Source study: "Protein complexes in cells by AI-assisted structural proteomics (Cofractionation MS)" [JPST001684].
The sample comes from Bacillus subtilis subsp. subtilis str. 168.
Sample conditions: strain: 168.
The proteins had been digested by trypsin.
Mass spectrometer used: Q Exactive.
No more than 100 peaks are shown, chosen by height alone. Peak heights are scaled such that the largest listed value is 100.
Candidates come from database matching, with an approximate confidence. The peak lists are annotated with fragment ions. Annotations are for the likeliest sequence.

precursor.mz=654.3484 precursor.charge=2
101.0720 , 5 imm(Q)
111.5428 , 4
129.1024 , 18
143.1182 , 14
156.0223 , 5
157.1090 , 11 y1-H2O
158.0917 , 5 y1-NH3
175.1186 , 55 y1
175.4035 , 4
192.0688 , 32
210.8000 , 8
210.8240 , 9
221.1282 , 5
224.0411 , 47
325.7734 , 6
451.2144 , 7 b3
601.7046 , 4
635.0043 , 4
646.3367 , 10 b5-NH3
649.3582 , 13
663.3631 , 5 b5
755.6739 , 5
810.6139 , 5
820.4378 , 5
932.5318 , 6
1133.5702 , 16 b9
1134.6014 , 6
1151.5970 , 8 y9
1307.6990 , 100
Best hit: RMYVLNQLDR (90%)
PTMs: none | Molecular formula: C56H94N18O16S | Calculated mass: 1306.6816 Da | Share of listed intensity explained: 29% | Protein's organism: Bacillus subtilis | Observed mass: 1306.682 Da